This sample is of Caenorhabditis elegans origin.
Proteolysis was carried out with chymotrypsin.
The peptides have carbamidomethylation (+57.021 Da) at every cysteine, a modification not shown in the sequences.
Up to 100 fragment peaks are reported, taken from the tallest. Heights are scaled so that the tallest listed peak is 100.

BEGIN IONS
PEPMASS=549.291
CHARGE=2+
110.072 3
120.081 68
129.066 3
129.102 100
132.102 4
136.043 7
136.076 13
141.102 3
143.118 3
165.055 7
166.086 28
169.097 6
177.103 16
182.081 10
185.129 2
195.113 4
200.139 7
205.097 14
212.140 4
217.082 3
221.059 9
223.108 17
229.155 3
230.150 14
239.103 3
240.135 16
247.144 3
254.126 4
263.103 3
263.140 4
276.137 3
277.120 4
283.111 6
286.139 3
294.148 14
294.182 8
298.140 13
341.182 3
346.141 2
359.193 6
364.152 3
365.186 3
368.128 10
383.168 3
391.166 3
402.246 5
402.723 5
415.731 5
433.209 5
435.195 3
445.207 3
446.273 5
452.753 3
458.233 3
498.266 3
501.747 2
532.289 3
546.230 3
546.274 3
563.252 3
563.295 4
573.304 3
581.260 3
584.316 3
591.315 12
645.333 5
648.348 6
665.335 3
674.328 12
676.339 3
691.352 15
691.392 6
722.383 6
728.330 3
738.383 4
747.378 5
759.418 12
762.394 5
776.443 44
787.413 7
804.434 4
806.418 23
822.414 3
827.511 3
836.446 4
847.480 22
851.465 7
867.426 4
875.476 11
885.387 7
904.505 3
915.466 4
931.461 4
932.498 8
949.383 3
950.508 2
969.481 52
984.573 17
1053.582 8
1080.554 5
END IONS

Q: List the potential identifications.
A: KYDRQIAGF
Posterior probability: 99%

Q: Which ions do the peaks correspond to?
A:
ion	m/z
Imm-F	120.081
Imm-Y	136.076
y1+	166.086
y2-H2O+	205.097
y2+	223.108
y3-H2O+	276.137
y3+	294.148
b6++	402.723
b4-NH3+	546.274
b4+	563.295
b5-NH3+	674.328
b5+	691.352
y6+	691.392
a6+	776.443
b6-NH3+	787.413
b6+	804.434
y7+	806.418
a7+	847.480
b7+	875.476
a8+	904.505
b8-NH3+	915.466
b8+	932.498
y8+	969.481

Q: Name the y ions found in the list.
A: y1, y2, y3, y6, y7 and y8.

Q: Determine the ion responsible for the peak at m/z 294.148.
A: The ion y3+ accounts for m/z 294.148: the last 3 residues (AGF), charge 1+.

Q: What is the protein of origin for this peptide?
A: Serine carboxypeptidase ctsa-1.1 (ctsa-1.1, P52717), residues 421 to 429.